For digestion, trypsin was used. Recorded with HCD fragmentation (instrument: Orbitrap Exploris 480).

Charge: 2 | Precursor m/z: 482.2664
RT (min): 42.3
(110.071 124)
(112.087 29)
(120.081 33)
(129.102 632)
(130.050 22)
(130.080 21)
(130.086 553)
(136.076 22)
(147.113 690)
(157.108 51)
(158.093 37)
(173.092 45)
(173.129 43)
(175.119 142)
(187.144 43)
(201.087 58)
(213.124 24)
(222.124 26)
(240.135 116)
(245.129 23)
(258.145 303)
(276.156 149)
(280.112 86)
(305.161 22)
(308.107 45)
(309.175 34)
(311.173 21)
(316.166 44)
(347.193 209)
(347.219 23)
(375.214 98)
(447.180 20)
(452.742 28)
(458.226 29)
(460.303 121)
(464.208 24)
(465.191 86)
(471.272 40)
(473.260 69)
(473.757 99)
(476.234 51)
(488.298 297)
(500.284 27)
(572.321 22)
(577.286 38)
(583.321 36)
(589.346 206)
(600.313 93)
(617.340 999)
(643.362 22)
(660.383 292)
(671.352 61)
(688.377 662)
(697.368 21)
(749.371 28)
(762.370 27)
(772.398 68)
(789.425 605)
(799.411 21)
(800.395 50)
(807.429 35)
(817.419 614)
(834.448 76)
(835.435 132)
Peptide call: RFAIEAEK (high, 99%)
PTMs: none
Formula: C43H70N12O13
Explained intensity: 82%
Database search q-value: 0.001
Measured neutral mass: 962.518 Da
Termini: one end was not made by the enzyme
Residues whose order the peaks leave open: F2-A3
Peak identities:
  617.340 b_5
  147.113 y_1
  688.377 b_6
  129.102 y_1-H2O
  817.419 b_7
  789.425 a_7
  130.086 y_1-NH3
  258.145 y_2-H2O
  488.298 b_4
  660.383 a_6
  347.193 y_3
  589.346 a_5
  276.156 y_2
  460.303 a_4
  473.757 parent-NH3^2+
  375.214 b_3
  600.313 b_5-NH3
  473.260 parent-H2O^2+
  671.352 b_6-NH3
  201.087 int EA
  476.234 y_4
  800.395 b_7-NH3
  173.092 int EA-CO
  471.272 b_4-NH3
  807.429 y_7
  309.175 b_5^2+
  120.081 immonium F
  458.226 y_4-H2O
  112.087 immonium R-NH3
  347.219 a_3
  799.411 b_7-H2O